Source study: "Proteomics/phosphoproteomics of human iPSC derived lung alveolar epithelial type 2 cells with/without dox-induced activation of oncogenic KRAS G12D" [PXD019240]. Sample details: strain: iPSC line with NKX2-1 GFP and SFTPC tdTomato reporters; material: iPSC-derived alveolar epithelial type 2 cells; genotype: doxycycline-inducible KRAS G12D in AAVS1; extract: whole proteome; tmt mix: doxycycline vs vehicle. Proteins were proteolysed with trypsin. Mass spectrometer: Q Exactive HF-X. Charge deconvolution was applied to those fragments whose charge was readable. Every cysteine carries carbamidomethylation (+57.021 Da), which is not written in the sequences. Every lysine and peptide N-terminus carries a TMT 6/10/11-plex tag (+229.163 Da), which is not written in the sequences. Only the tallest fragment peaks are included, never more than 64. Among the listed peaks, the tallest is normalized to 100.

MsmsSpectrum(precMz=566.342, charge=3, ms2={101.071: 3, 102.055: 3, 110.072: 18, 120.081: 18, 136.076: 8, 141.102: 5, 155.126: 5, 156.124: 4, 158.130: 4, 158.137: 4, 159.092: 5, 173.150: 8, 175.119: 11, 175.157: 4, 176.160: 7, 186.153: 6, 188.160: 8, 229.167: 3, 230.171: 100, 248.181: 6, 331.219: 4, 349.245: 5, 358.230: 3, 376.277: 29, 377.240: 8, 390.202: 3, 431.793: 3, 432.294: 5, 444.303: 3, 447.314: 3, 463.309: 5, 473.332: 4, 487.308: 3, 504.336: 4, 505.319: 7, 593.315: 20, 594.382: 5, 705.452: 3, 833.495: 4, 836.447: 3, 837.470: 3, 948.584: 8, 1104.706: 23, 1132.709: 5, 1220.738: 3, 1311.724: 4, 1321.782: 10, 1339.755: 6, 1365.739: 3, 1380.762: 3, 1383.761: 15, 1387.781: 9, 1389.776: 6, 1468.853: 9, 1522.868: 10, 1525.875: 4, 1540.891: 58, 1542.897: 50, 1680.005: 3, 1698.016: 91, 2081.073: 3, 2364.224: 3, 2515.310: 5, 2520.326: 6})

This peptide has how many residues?
The peptide is 8 residues long.

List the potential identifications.
* FTDLEKEK | 99%

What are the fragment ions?
immonium E at 102.055, immonium F at 120.081, intact tag at 230.171, a1 at 349.245, y1 at 376.277, b1 at 377.240, y3(2+) at 431.793, y2-18 at 487.308, y2 at 505.319, b3 at 593.315, y5 at 1104.706

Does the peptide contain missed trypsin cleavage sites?
Number missed: 1, directly after K6.